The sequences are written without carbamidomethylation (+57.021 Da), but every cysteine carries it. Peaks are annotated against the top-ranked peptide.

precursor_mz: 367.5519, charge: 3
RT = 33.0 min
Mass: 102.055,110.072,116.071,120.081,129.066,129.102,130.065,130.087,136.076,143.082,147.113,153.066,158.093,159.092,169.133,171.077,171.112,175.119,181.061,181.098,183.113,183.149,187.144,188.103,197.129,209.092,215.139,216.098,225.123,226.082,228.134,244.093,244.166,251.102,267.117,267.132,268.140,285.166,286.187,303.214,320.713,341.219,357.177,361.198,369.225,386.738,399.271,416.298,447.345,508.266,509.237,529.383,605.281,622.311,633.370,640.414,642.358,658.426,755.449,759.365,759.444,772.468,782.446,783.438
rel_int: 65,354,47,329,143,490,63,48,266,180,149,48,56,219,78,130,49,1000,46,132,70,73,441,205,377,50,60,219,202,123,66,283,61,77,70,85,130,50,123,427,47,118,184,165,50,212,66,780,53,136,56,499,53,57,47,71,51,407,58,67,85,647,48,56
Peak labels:
175.119: y1+ +R
303.214: y2+ +K
416.298: y3+ +I
529.383: y4+ +I
658.426: y5+ +E
772.468: y6+ +N
386.738: y6++
216.098: b2+ +NT
158.093: y1-NH3+
286.187: y2-NH3+
399.271: y3-NH3+
640.414: y5-H2O+
320.713: y5-H2O++
188.103: a2+
187.144: int(TI-CO)
197.129: int(TI-H2O)
215.139: int(TI)
226.082: int(NE-H2O)
228.134: int(IN)
244.093: int(NE)
357.177: int(INE)
102.055: immonium E
Top hit: NTINEIIKR (0.99)
Formula: C47H85N15O15; Theoretical neutral mass: 1099.6350 Da; Precursor error: -1.0 ppm; Explained intensity: 57%; Bonds covered: 7 of 8; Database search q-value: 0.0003; Protein match: Lysophosphatidylcholine acyltransferase 2 (LPCAT2, Q7L5N7); Organism: Homo sapiens; Observed mass: 1099.634 Da

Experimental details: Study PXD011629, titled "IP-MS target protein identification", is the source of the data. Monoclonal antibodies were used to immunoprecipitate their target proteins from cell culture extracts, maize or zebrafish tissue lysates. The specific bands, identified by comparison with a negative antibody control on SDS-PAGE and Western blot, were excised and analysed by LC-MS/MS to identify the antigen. Experimental condition: material: SDS-PAGE gel band of immunoprecipitate; treatment: immunoprecipitation with monoclonal antibody; extract: antibody pull-down, in-gel digest. Proteins were digested with trypsin. The method of fragmentation was HCD.